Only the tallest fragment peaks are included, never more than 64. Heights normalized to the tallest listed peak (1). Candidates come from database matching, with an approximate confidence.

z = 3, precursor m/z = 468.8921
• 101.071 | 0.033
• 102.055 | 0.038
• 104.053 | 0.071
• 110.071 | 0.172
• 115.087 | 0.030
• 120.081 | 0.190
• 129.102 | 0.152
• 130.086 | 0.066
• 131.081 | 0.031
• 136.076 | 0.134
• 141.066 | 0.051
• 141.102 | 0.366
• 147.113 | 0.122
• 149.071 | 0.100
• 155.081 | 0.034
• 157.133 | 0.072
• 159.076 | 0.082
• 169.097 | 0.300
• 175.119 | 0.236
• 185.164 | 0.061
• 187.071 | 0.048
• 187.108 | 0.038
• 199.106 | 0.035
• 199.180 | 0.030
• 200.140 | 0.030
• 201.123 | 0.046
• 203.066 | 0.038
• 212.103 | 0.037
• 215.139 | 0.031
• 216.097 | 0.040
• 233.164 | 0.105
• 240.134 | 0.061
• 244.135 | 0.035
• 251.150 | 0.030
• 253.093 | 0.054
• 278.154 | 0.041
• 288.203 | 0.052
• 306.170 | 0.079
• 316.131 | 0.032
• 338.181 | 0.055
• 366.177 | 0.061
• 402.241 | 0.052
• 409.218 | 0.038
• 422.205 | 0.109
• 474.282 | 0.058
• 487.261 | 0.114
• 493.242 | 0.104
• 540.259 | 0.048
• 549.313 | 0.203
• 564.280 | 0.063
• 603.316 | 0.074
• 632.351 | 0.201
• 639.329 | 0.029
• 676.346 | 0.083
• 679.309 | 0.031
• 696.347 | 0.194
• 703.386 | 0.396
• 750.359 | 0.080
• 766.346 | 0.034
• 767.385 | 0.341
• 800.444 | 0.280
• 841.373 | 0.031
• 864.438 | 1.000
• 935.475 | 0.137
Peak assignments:
mz,ion
147.113,y1 +K
278.154,y2 +M
422.205,y4 +GS
493.242,y5 +A
564.280,y6 +A
679.309,y7 +D
766.346,y8 +S
159.076,b2 +AS
409.218,b4 +LH
540.259,b5 +M
639.329,b6 +V
129.102,y1-H2O
130.086,y1-NH3
141.066,b2-H2O
131.081,a2
104.053,immonium M
110.071,immonium H
Potential peptides:
1. ASLHMVSDAAGSMK (99%)
Modified residues: none | Molecular formula: C57H97N17O20S2 | Calculated monoisotopic mass: 1403.6537 Da | Precursor error: +0.5 ppm | Explained intensity: 18% | Bonds covered: 10 of 13 | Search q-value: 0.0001 | Observed mass: 1403.654 Da

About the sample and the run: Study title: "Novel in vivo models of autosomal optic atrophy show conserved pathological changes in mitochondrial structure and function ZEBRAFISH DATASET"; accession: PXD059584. Taxon: Danio rerio. Conditions of this sample: material: larval heads. Enzymatic digestion was performed using trypsin. Spectra were acquired on Q Exactive. Peaks come from MaxQuant's processed lists, in which most multiply charged fragments are given as 1+.